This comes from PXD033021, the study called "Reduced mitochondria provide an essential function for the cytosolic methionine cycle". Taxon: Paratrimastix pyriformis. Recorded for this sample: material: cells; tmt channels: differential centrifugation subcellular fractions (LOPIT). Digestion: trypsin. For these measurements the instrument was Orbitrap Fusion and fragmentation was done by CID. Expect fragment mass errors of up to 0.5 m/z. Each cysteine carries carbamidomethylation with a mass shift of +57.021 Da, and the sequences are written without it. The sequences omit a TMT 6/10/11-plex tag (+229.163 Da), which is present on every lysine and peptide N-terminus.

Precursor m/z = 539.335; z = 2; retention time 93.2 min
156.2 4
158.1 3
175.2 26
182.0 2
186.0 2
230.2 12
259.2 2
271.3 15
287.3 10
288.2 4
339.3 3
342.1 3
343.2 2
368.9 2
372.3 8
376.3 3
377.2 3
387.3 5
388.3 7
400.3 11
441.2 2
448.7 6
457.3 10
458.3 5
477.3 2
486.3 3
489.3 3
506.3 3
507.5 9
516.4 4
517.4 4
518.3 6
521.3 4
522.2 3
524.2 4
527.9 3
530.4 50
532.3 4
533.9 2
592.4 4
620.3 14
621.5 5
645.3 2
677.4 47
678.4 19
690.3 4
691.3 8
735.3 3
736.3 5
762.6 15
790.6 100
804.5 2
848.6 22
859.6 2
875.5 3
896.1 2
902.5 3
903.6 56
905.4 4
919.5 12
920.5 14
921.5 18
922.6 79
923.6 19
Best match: GLGYGILR
Match probability: 0.50
Alternatives: GLGYGLLR (0.50)
What each peak is for the first candidate:
158.1,y1-17
175.2,y1
259.2,a1
271.3,y2-17
287.3,b1
288.2,y2
372.3,a2
400.3,b2
441.2,y4-17
457.3,b3
530.4,prec-18^2+
592.4,a4
620.3,b4
677.4,b5
678.4,y6
762.6,a6
790.6,b6
903.6,b7